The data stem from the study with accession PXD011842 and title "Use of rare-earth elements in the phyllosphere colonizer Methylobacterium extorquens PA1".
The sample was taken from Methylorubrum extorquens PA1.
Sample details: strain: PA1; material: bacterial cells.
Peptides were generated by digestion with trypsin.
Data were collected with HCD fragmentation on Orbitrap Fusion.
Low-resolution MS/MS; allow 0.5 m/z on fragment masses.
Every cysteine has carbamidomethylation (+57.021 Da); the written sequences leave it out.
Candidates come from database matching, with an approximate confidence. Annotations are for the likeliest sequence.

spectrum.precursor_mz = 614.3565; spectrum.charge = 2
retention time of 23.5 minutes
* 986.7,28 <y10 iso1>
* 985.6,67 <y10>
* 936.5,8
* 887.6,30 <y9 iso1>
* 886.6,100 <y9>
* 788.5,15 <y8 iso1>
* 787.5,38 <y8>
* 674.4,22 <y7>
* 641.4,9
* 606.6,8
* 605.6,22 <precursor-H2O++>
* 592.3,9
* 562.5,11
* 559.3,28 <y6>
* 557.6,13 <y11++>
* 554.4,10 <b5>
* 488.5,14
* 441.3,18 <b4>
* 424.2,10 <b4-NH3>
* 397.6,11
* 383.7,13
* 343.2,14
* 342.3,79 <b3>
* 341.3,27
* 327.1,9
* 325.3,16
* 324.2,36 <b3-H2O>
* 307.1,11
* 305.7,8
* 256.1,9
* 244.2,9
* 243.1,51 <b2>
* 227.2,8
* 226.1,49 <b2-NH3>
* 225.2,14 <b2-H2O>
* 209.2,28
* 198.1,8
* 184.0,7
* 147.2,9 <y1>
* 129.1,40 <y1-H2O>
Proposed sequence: NKVVIDAGNAVK [secure]
Molecular formula: C53H94N16O17 | Calculated mass: 1226.6983 Da | Precursor error: +0.1 ppm | Explained intensity: 74% | Bonds covered: 7 of 11